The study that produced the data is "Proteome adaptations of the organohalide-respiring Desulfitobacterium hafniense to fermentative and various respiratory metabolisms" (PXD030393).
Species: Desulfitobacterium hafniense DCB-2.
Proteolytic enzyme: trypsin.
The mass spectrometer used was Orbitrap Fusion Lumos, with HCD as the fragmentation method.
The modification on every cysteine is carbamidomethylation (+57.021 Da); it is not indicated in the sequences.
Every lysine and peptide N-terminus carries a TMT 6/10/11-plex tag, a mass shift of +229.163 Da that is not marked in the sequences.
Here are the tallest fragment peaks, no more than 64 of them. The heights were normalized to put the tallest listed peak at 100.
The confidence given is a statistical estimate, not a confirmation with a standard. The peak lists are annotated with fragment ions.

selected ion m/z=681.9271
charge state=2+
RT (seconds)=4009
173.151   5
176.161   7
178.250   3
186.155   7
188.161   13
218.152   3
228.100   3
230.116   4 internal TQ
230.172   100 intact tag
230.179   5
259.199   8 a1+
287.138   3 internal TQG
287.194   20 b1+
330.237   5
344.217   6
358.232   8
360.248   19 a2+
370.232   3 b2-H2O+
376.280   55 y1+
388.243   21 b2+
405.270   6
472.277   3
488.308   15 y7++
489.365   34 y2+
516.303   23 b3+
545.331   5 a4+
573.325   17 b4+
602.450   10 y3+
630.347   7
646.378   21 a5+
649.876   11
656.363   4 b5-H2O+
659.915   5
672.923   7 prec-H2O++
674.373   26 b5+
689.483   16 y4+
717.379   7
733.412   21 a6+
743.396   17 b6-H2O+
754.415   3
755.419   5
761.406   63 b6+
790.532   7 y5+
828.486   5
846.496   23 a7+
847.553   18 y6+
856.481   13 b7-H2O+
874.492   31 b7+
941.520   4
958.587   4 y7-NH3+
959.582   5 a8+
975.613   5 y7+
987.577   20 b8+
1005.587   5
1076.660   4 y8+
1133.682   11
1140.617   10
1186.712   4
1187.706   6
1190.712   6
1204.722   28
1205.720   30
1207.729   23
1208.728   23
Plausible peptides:
1. GTQGTSIIK: 99%
PTMs: only the fixed ones
Formula: C54[13C]8H109N13[15N]2O18
Precursor mass error: +8.2 ppm
Explained intensity: 71%
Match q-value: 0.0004
Organism: Desulfitobacterium hafniense
Stretches of unproven order: none